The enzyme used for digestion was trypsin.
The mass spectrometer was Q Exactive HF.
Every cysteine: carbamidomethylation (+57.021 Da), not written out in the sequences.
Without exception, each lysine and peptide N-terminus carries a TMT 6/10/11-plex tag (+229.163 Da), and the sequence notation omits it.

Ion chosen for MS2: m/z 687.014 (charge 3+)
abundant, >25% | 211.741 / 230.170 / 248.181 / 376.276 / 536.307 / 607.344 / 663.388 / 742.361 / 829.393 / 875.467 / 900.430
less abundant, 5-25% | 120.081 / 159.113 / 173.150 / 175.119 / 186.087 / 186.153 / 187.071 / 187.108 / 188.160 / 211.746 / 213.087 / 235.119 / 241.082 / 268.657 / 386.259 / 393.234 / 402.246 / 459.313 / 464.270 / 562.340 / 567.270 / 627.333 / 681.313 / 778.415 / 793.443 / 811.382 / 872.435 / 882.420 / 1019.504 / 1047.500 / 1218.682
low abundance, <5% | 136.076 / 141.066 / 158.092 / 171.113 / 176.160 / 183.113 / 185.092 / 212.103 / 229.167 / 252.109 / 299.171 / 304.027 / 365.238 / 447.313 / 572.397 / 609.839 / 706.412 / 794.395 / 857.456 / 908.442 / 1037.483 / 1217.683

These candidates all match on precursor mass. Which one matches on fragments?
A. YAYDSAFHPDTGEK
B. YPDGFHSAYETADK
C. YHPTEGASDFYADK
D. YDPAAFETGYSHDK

The peptide is YAYDSAFHPDTGEK (A).

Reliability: near certain, 99%
Assigned peaks: Imm-F = 120.081 | Imm-Y = 136.076 | whole tag = 230.170 | a1 = 365.238 | y1 = 376.276 | b1 = 393.234 | b2 = 464.270 | y3 = 562.340 | b3 = 627.333 | y4 = 663.388 | b4 = 742.361 | y5 = 778.415 | b5-H2O = 811.382 | b5 = 829.393 | y6-H2O = 857.456 | a6 = 872.435 | y6 = 875.467 | b6-H2O = 882.420 | b6 = 900.430 | a7 = 1019.504 | b7 = 1047.500